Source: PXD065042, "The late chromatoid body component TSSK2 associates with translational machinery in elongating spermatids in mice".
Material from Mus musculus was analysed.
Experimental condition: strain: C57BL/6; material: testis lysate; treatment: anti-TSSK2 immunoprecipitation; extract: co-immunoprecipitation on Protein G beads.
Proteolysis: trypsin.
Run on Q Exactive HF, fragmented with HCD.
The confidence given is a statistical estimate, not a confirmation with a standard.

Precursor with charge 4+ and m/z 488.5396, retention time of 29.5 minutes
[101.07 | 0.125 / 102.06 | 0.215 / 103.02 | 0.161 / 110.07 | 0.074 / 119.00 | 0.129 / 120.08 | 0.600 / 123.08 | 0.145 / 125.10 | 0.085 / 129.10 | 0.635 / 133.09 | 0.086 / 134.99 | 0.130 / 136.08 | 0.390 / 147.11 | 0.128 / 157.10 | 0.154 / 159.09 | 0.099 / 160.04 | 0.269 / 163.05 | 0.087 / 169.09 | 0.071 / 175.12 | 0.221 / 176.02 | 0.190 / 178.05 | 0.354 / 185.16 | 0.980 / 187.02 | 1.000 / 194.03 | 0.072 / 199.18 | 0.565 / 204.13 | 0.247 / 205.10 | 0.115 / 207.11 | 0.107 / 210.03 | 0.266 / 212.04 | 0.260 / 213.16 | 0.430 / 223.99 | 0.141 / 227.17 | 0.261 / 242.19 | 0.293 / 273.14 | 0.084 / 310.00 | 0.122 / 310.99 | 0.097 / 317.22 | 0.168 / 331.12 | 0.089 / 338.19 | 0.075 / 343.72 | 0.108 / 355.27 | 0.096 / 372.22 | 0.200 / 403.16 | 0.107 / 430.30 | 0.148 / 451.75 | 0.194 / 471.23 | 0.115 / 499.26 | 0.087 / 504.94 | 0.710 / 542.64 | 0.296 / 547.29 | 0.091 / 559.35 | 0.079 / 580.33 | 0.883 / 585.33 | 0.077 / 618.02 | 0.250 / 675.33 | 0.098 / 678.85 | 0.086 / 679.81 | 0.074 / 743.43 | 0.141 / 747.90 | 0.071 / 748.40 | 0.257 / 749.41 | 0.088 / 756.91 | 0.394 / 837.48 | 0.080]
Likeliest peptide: VLLLPLERDSELLRER
Estimated confidence: 0.90
Close rivals: none found
Mods: none
Theoretical neutral mass: 1950.1262 Da
Share of listed intensity explained: 35%
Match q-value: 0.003
Protein: E3 ubiquitin-protein ligase UBR5 (Ubr5, A0A2I3BQS6)
Neutral mass: 1950.129 Da
Peak labels:
102.06: imm(E)
175.12: y1
185.16: a2
213.16: b2
343.72: y5²⁺
451.75: y7²⁺
504.94: y12³⁺
542.64: y13³⁺
580.33: y14³⁺
618.02: y15³⁺
747.90: y12-H2O²⁺
748.40: y12-NH3²⁺
756.91: y12²⁺